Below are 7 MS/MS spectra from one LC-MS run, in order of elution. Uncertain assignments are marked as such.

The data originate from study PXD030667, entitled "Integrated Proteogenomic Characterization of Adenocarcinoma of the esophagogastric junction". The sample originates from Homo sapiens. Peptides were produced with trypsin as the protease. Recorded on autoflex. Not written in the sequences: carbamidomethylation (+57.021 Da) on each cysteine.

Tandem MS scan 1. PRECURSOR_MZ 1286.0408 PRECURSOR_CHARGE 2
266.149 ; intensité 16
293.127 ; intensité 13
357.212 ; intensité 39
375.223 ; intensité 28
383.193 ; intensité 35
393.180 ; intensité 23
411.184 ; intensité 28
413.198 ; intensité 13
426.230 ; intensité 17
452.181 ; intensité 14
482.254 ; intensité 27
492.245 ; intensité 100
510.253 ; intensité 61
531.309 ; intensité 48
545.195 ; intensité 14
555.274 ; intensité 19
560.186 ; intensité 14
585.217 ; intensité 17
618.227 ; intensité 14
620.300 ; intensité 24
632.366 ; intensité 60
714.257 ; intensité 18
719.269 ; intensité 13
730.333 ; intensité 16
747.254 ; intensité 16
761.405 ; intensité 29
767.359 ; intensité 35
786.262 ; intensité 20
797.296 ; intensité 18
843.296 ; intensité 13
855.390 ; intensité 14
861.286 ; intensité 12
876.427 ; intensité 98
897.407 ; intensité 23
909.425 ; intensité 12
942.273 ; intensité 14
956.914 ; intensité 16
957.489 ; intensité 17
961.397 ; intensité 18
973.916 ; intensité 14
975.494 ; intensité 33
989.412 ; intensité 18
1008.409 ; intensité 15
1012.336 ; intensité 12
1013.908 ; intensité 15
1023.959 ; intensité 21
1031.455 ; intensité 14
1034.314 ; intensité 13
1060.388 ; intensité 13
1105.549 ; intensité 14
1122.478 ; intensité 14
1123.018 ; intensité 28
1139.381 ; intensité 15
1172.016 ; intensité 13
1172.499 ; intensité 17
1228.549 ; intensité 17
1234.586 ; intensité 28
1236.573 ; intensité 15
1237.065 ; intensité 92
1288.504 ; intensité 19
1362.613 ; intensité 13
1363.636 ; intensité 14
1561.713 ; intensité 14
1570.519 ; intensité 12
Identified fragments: y3-H2O (357.212), y3 (375.223), b4-NH3 (411.184), int(PTVQ) (426.230), b5-NH3 (510.253), y5 (531.309), int(PTVQE) (555.274), y6 (632.366), y7 (761.405), b7-NH3 (767.359), y8 (876.427), y9-H2O (957.489), y17-H3PO4^2 (973.916), y9 (975.494), y17-H2O^2 (1013.908), precursor-H3PO4^2 (1237.065), y12 (1362.613)
ID: QTPTVQEES(ph)EEEEVDETGVEVK (prob. 90%)
Formula: C102H164N25O50P | Precursor mass error: -4.9 ppm | Stretches of unproven order: Q1-E10, G18-V19, E20-K22

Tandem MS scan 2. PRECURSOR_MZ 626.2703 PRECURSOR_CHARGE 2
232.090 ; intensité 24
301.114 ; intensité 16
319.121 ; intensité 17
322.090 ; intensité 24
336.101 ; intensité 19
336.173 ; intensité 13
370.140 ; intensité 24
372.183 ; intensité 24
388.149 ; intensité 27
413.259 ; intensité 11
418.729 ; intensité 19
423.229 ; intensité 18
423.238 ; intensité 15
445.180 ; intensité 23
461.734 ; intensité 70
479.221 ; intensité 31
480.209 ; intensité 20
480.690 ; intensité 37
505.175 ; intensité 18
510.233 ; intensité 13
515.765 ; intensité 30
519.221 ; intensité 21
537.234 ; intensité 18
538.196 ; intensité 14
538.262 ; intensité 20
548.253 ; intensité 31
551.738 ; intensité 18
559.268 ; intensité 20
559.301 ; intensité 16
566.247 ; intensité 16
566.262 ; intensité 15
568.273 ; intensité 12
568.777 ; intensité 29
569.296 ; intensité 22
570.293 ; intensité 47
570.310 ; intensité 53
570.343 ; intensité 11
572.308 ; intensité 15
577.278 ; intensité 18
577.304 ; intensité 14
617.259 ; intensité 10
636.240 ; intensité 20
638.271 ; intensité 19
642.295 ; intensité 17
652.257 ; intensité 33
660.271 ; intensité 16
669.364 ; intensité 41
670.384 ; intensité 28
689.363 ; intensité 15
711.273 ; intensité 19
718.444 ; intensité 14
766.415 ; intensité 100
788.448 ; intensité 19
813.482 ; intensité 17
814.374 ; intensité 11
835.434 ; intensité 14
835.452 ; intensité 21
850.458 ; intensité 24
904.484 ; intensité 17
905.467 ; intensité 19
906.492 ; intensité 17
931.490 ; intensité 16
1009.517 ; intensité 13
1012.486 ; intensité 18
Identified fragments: b3 (232.090), b4-H2O (301.114), b4 (319.121), y3 (423.229), y8-H3PO4^2 (461.734), y4 (570.293), precursor-H3PO4^2 (577.278), precursor-H2O^2 (617.259), y5 (669.364), y6 (766.415), y7-H3PO4 (835.434)
ID: SGSSS(ph)PVFTFR (prob. 95%)
Formula: C52H79N14O20P | Precursor mass error: -5.8 ppm | Stretches of unproven order: S1-S3, T9-R11

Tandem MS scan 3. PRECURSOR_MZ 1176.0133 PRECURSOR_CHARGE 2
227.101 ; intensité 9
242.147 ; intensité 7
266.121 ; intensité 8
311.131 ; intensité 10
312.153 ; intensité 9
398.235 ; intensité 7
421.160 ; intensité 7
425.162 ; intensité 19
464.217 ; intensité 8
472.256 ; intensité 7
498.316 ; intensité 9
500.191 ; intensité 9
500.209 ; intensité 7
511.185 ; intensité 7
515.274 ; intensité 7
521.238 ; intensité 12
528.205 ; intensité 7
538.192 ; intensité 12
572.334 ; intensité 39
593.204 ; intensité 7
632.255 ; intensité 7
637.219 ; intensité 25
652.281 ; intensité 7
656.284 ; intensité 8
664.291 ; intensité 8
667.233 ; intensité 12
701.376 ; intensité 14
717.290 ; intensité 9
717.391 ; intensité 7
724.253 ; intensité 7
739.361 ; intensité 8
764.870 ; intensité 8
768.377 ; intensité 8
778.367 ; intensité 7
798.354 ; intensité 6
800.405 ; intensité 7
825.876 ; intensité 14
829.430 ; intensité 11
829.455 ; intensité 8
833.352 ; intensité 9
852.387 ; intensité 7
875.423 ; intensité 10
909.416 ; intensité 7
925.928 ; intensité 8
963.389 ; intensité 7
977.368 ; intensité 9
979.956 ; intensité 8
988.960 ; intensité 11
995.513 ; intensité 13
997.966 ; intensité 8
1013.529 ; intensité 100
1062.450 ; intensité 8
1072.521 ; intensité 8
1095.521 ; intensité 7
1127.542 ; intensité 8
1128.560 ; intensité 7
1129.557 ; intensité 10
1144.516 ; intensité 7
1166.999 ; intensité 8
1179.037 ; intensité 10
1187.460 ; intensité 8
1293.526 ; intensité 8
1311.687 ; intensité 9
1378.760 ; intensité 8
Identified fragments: int(PESEG) (500.191), y6 (572.334), y7 (701.376), y8 (829.430), y10-H2O (995.513), y10 (1013.529), y11 (1128.560), y11 M+1 (1129.557), precursor-H2O^2 (1166.999)
ID: QMPESEGPSS(ph)LDPSQEGPTGLK (prob. 25%); or QMPESEGPS(ph)SLDPSQEGPTGLK (prob. 15%); or QMPES(ph)EGPSSLDPSQEGPTGLK (prob. 15%); or other (prob. 45%)
The peaks do not settle the modification site.

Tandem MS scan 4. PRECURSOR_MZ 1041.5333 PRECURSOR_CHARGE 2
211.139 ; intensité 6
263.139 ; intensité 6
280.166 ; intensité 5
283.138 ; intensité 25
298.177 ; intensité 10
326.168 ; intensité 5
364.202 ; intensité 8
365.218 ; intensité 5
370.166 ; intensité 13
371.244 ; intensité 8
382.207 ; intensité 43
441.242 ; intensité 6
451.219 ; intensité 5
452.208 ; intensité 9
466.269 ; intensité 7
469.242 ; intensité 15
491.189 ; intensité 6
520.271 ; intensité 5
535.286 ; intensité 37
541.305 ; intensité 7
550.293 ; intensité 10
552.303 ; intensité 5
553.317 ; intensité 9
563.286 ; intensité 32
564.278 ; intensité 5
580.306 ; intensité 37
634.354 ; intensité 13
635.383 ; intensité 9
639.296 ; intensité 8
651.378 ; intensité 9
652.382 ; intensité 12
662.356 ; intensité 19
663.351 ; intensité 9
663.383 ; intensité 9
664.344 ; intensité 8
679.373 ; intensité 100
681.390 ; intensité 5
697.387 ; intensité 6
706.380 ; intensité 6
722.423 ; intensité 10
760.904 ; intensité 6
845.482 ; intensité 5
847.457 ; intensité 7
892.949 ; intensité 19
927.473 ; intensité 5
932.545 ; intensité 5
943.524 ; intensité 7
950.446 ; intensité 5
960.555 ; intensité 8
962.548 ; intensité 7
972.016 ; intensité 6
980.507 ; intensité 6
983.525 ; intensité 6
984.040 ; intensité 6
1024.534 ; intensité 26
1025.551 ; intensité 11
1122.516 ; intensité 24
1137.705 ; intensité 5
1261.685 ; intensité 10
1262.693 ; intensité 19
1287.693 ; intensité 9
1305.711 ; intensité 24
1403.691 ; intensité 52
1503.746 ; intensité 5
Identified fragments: b3-H2O (280.166), int(PAN) (283.138), b3 (298.177), y3 (371.244), int(PANV) (382.207), b5 (466.269), y5-H3PO4 (541.305), b6-NH3 (563.286), b6 (580.306), y5 (639.296), a7 (651.378), b7-NH3 (662.356), b7 (679.373), b9 (847.457), y17^2 (892.949), y9-H3PO4 (927.473), b10-NH3 (943.524), y8-H2O (950.446), b10 (960.555), y10-H3PO4 (1024.534), y10 (1122.516), y13-H3PO4 (1305.711), y13 (1403.691)
ID: PLSPANVPALPGETVTS(ph)PVR (prob. 75%); or PLSPANVPALPGETVT(ph)SPVR (prob. 15%)
The peaks do not settle the modification site.

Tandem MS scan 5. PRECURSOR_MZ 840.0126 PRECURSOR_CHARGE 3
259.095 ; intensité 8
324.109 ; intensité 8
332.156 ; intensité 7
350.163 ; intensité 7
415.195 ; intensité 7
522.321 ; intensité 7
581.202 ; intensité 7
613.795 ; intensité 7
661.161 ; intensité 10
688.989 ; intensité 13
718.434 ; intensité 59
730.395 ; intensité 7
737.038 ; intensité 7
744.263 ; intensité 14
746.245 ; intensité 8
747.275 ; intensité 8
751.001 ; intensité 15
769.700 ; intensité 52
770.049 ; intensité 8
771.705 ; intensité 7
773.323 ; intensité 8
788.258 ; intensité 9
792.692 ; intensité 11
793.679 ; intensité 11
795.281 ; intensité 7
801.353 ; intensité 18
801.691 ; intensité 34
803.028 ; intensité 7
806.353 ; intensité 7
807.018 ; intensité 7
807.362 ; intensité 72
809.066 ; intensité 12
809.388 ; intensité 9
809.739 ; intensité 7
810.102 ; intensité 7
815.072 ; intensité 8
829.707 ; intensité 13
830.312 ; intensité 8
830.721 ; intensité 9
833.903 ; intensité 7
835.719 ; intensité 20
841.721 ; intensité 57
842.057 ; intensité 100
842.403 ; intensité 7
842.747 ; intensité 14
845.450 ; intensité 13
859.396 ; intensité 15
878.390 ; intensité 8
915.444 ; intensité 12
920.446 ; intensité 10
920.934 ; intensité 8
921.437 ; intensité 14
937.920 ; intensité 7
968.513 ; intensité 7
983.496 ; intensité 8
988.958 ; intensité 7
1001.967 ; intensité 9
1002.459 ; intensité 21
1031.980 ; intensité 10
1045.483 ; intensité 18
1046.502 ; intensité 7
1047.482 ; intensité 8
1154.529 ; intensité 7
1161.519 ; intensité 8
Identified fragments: y4 (522.321), b5-H3PO4 (581.202), b5-H2O (661.161), y6 (718.434), b6-H3PO4 (744.263), precursor-H3PO4^3 (807.362), y15^2 (920.446), y16^2 (1001.967), y17^2 (1045.483)
ID: S(ph)TCSYYEDEDEEVLPVLRPH (prob. 75%); or ST(ph)CSYYEDEDEEVLPVLRPH (prob. 10%); or other (prob. 15%)
The peaks do not settle the modification site.

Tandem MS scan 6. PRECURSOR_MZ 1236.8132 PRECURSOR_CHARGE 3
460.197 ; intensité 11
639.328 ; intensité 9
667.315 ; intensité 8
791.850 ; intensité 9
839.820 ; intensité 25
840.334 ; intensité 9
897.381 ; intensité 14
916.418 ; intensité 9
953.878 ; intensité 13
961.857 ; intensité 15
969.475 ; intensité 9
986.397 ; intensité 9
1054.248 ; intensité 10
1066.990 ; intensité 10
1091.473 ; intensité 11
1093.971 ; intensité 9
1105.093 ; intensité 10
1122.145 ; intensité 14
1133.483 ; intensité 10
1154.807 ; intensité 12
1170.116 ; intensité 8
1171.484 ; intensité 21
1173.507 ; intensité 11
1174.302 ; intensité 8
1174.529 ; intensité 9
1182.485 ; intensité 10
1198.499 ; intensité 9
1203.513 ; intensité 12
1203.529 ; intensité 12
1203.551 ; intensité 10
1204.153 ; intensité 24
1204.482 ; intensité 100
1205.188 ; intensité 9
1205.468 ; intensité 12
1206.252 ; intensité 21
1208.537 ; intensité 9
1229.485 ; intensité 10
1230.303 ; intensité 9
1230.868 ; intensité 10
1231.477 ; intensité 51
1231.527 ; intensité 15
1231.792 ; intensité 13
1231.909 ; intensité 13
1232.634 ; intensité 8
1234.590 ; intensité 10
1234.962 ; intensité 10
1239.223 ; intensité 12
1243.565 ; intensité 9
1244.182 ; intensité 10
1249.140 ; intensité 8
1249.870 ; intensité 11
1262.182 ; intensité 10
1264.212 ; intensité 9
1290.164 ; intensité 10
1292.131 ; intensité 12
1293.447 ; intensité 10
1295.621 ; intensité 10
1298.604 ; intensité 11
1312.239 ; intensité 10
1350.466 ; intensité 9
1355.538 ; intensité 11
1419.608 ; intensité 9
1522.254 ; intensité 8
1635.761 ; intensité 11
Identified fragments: y14^2 (839.820), y16^2 (953.878), precursor-H3PO4^3 (1204.153), y11-H3PO4 (1231.527)
ID: S(ph)LEETLHTVDLS(ph)SDDDLPHDEEALEDS(ph)AEEK (prob. 15%); or S(ph)LEETLHTVDLSS(ph)DDDLPHDEEALEDS(ph)AEEK (prob. 15%); or S(ph)LEETLHT(ph)VDLSSDDDLPHDEEALEDS(ph)AEEK (prob. 10%); or S(ph)LEET(ph)LHTVDLSSDDDLPHDEEALEDS(ph)AEEK (prob. 10%); or other (prob. 50%)
The peaks do not settle the modification site.

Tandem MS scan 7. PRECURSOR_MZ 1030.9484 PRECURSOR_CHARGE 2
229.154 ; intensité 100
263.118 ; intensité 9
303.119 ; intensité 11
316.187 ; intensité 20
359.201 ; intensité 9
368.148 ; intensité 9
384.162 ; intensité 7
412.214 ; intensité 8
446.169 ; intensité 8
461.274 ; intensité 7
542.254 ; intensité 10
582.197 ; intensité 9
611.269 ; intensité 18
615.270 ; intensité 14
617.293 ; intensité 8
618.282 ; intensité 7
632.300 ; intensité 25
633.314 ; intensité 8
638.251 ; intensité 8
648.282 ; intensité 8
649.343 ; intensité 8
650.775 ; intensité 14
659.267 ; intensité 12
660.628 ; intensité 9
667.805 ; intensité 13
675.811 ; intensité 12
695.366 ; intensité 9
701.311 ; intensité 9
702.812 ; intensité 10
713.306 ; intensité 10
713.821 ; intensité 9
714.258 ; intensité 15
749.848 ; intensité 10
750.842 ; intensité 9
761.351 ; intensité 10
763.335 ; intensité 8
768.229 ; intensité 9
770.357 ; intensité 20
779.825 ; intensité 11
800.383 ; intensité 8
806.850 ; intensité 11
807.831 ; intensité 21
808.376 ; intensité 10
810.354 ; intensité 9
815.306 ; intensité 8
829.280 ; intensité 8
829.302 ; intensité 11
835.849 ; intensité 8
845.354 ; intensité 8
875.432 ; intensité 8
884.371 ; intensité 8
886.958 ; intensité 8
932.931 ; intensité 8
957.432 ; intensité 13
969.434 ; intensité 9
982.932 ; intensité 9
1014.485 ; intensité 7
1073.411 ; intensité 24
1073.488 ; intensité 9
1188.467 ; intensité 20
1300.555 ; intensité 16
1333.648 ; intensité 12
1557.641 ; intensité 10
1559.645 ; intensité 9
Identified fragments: y2 (229.154), y3 (316.187), int(EQGM) (446.169), y6-NH3 (615.270), y6 (632.300), b11^2 (650.775), b6 (714.258), y7 (761.351), b14^2 (807.831), b7 (829.302), b9 (1073.411), b11 (1300.555), b13 (1557.641)
ID: SKTS(ph)TEDLMNLEQGMSPI (prob. 45%); or S(ph)KTSTEDLMNLEQGMSPI (prob. 25%); or SKTST(ph)EDLMNLEQGMSPI (prob. 15%); or SKT(ph)STEDLMNLEQGMSPI (prob. 15%)
The peaks do not settle the modification site.